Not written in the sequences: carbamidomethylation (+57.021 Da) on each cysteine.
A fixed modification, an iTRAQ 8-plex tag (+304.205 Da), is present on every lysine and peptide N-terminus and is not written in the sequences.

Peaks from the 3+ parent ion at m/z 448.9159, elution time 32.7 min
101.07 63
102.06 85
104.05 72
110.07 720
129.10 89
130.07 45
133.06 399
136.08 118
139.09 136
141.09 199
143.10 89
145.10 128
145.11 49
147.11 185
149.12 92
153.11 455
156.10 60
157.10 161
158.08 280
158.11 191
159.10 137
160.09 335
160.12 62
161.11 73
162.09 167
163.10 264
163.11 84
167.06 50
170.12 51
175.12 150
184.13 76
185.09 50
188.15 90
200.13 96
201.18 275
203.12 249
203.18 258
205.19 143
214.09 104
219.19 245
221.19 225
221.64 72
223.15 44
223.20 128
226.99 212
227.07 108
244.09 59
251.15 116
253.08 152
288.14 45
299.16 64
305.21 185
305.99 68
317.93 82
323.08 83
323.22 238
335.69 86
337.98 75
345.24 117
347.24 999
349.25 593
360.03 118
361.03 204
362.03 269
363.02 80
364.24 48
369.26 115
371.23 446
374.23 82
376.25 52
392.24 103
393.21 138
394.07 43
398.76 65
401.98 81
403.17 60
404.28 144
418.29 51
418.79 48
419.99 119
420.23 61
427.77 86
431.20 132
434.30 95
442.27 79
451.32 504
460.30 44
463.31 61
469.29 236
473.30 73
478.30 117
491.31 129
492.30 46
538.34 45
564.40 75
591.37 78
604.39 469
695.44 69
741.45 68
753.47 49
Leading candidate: SVLHLTQEN
Probability: 0.99
Lower-ranked matches: none in contention
Modified residues: only the fixed ones; Intensity explained: 21%; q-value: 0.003; Neutral mass: 1343.726 Da; Order not fixed by the main ion series: Q7-E8
Ions assigned:
m/z 101.07: imm(Q)
m/z 102.06: imm(E)
m/z 110.07: imm(H)
m/z 133.06: y1
m/z 244.09: y2-H2O
m/z 305.21: intact tag
m/z 371.23: b4(2+)
m/z 392.24: b1
m/z 427.77: b5(2+)
m/z 469.29: b6-H2O(2+)
m/z 473.30: b2-H2O
m/z 478.30: b6(2+)
m/z 491.31: b2
m/z 604.39: b3
m/z 741.45: b4

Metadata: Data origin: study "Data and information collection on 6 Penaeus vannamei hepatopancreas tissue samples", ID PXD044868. Origin (species): Penaeus vannamei. The sample: material: hepatopancreas; treatment: white spot syndrome virus infection; time: 12 h post infection. Protease: trypsin. Source instrument: Q Exactive HF.